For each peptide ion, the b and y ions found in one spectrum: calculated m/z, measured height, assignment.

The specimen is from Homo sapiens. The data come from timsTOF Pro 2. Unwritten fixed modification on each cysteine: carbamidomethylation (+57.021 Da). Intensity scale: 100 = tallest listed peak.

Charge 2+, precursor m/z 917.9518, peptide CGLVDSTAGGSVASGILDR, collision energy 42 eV
331.143  86 <b3>
403.230  53 <y3>
430.212  72 <b4>
545.239  69 <b5>
573.336  44 <y5>
660.367  52 <y6>
731.405  62 <y7>
733.319  63 <b7>
804.356  100 <b8>
830.473  46 <y8>
917.505  80 <y9>
918.399  23 <b10>
974.527  67 <y10>
1031.548  54 <y11>

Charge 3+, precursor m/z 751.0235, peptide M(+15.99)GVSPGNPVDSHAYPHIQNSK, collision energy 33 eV
205.064  100 <b2>
391.165  66 <b4>
476.246  58 <y4>
529.275  98 <y9(2+)>
659.282  7 <b7>
726.389  51 <y6>
930.953  72 <y17(2+)>
974.469  96 <y18(2+)>

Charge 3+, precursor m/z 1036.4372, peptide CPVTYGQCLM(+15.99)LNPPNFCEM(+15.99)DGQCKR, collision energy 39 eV
357.159  47 <b3>
621.270  37 <b5>
648.325  100 <y5>
678.292  37 <b6>
827.842  63 <y13(2+)>
1014.923  60 <y16(2+)>
1039.430  58 <y8>

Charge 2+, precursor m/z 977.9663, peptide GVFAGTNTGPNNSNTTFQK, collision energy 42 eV
275.171  72 <y2>
422.240  96 <y3>
432.224  74 <b5>
533.272  93 <b6>
624.335  100 <y5>
647.315  89 <b7>
738.378  89 <y6>
748.362  58 <b8>
805.384  71 <b9>
825.410  17 <y7>
939.453  64 <y8>
1130.522  20 <b12>
1150.549  77 <y10>
1207.570  33 <y11>
1308.618  50 <y12>
1422.661  40 <y13>
1680.761  39 <b17>

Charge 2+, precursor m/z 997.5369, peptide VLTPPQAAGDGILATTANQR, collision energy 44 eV
488.258  57 <y4>
508.313  32 <b5>
589.305  50 <y5>
707.409  61 <b7>
761.390  49 <y7>
778.446  59 <b8>
1044.580  100 <y10>
1159.607  42 <y11>
1216.628  37 <y12>

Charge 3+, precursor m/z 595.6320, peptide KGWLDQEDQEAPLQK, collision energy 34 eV
372.203  28 <b3>
388.255  42 <y3>
429.211  31 <b7(2+)>
485.287  48 <b4>
485.308  100 <y4>
556.345  61 <y5>
600.314  36 <b5>
615.275  52 <b10(2+)>
685.388  73 <y6>
707.346  37 <y12(2+)>
728.373  40 <b6>
813.446  28 <y7>
857.415  47 <b7>
928.473  16 <y8>
972.442  31 <b8>
1057.516  33 <y9>
1100.501  38 <b9>
1229.543  19 <b10>

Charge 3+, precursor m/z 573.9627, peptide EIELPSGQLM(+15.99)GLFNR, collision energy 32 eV
372.177  63 <b3>
436.230  41 <y3>
485.261  43 <b4>
606.336  100 <y5>
618.314  43 <y11(2+)>
674.856  63 <y12(2+)>
753.371  29 <y6>
854.425  46 <b8>
866.455  20 <y7>
1051.535  12 <y9>